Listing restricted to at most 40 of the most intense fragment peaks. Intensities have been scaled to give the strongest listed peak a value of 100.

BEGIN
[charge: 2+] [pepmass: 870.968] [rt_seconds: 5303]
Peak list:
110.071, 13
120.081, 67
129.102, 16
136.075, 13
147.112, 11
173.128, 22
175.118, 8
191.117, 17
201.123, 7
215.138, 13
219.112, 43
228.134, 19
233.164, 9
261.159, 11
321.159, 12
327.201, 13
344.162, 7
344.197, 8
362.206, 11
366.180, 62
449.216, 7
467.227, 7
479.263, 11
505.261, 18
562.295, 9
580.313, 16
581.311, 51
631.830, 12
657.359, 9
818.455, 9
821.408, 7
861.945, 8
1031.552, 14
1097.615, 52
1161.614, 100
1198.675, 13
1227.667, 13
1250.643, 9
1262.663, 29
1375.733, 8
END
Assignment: AFFLTPM(ox)VTLVTEQK 99%
Mods: oxidation on M7; Elemental formula: C81H129N17O23S; Theoretical neutral mass: 1739.9168 Da; Backbone bonds with an ion: 7 of 14; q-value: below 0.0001; Protein: Prefoldin subunit 1 (Mp_5g04830, A0AAF6BF06); Position in protein: 64-78
Interpreted peaks: 1161.614 [y10] | 120.081 [immonium F] | 366.180 [b3] | 1097.615 [y10-CH4SO] | 581.311 [y10^2] | 219.112 [b2] | 1262.663 [y11] | 173.128 [internal VT-CO] | 505.261 [y4] | 191.117 [a2] | 129.102 [y1-H2O] | 580.313 [b5] | 215.138 [internal LT] | 631.830 [y11^2] | 479.263 [b4] | 261.159 [internal FL] | 362.206 [internal FLT] | 147.112 [y1] | 818.455 [y7] | 233.164 [internal FL-CO] | 562.295 [b5-H2O] | 657.359 [internal PM(ox)VTLV] | 344.197 [internal FLT-H2O] | 344.162 [internal PM(ox)V] | 201.123 [internal VT]

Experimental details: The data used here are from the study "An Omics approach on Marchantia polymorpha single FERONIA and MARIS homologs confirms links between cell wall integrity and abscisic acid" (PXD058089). Source organism: Marchantia polymorpha. The sample: run type: fraction series; material: thallus with rhizoids; pooled conditions: Tak-1, Tak-2, Mpfer-1, Mpmri-1; extract: strong cation exchange fractionation; fraction: SCX fraction 8. Digested with trypsin. Instrument used: Q Exactive Plus. Fragmentation used: HCD.